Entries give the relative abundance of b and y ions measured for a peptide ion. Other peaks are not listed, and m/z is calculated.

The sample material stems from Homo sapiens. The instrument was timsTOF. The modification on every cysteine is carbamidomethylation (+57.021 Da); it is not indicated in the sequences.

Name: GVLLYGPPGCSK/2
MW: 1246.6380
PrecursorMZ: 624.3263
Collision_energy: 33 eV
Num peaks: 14
270.18 397 b3
383.27 322 b4
394.18 397 y3
451.20 443 y4
546.33 327 b5
548.25 509 y5
603.35 560 b6
645.30 681 y6
702.32 999 y7
865.39 705 y8
978.47 406 y9
1014.51 378 b10
1091.56 224 y10
1101.54 140 b11

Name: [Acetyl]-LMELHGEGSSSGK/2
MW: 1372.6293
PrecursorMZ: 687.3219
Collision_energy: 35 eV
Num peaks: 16
287.14 999 b2
291.17 736 y3
416.18 292 b3
522.25 461 y6
529.27 742 b4
651.29 491 y7
666.33 175 b5
708.32 549 y8
723.35 181 b6
845.37 397 y9
852.39 280 b7
958.46 526 y10
1083.48 456 b10
1087.50 678 y11
1170.51 280 b11
1218.54 473 y12

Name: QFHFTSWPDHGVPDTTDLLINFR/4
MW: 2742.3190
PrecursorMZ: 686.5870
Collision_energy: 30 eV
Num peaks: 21
413.19 203 b3
436.23 247 y3
549.31 511 y4
662.40 999 y5
670.79 229 b11(2+)
720.33 234 b12(2+)
748.34 141 b6
775.48 239 y6
799.42 121 y14(2+)
826.37 329 b14(2+)
876.89 205 b15(2+)
890.51 282 y7
927.42 162 b16(2+)
934.42 74 b7
984.93 365 b17(2+)
991.56 172 y8
1041.47 195 b18(2+)
1092.60 149 y9
1098.01 190 b19(2+)
1283.56 193 b10
1439.65 131 b12

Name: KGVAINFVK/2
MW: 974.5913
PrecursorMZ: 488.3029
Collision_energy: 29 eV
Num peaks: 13
246.18 99 y2
285.19 191 b3
356.23 258 b4
393.25 120 y3
469.31 331 b5
507.29 168 y4
583.36 504 b6
620.38 390 y5
691.41 755 y6
730.42 202 b7
790.48 361 y7
829.49 431 b8
847.50 999 y8

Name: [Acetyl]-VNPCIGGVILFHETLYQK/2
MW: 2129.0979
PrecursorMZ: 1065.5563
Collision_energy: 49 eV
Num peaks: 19
256.13 471 b2
275.17 528 y2
353.18 625 b3
438.23 577 y3
513.21 625 b4
551.32 560 y4
626.30 812 b5
683.32 406 b6
740.34 666 b7
781.41 317 y6
839.41 779 b8
918.47 406 y7
952.49 479 b9
1065.54 999 y8
1065.58 617 b10
1178.62 366 y9
1291.70 300 y10
1447.79 374 y12
1504.82 422 y13